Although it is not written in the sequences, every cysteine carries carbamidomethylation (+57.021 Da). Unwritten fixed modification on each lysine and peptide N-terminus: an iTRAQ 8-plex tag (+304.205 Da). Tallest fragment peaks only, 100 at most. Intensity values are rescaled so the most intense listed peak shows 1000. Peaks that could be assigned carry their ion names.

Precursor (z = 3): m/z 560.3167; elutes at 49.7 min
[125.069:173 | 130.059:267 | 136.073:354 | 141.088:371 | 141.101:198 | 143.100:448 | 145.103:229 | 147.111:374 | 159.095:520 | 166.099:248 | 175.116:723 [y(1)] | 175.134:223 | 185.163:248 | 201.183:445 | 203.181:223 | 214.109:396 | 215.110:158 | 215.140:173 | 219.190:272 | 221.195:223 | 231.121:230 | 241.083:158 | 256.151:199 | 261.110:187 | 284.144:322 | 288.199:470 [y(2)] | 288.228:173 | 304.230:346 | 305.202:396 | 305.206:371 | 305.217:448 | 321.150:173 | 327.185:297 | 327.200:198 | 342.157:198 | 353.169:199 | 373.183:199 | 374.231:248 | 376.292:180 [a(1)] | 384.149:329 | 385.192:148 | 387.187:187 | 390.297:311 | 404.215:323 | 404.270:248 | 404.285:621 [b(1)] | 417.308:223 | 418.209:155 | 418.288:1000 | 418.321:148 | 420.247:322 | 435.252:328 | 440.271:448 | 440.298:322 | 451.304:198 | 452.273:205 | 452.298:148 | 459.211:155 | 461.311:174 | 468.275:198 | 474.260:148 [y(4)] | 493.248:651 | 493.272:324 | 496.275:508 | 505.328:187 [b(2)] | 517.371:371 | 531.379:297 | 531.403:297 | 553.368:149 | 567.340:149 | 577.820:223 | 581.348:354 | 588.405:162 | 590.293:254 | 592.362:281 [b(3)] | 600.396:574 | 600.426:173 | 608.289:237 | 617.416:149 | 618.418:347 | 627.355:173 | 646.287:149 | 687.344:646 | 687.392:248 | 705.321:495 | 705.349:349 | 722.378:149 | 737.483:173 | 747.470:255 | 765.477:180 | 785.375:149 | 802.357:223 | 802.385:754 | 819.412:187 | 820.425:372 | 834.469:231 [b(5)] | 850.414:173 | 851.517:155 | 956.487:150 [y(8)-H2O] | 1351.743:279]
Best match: VTSLEEELADLR (possible)

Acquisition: The sample was taken from Felis catus. Sample details: time: 7 days post-infection. The digest was prepared with trypsin. MS used: TripleTOF 5600.